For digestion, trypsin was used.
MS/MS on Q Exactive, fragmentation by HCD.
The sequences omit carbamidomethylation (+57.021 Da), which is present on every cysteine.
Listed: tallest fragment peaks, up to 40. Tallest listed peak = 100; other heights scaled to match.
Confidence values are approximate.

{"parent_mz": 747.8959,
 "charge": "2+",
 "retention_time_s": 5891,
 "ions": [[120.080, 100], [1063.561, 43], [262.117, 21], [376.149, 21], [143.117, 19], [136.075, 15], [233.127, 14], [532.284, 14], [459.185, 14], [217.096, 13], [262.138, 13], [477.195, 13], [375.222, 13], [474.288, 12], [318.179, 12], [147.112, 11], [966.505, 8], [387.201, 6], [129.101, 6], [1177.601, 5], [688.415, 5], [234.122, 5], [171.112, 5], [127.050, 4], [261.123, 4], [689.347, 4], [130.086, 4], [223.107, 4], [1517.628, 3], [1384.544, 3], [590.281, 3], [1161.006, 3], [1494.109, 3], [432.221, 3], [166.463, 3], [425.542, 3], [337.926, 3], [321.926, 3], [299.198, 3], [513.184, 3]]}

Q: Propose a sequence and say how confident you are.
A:
- GLFNPYDTIVLDK	very high, 99%

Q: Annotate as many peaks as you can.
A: imm(F) 120.080; y1-H2O 129.101; y1-NH3 130.086; imm(Y) 136.075; a2 143.117; y1 147.112; b2 171.112; internal PY-CO 233.127; internal FN-CO 234.122; internal PY 261.123; internal FN 262.117; y2 262.138; b3 318.179; y3 375.222; internal PYD 376.149; b4 432.221; y4 474.288; internal PYDT 477.195; y9(2+) 532.284; internal PYDTI 590.281; y6 688.415; internal PYDTIV 689.347; y8 966.505; y9 1063.561; y10 1177.601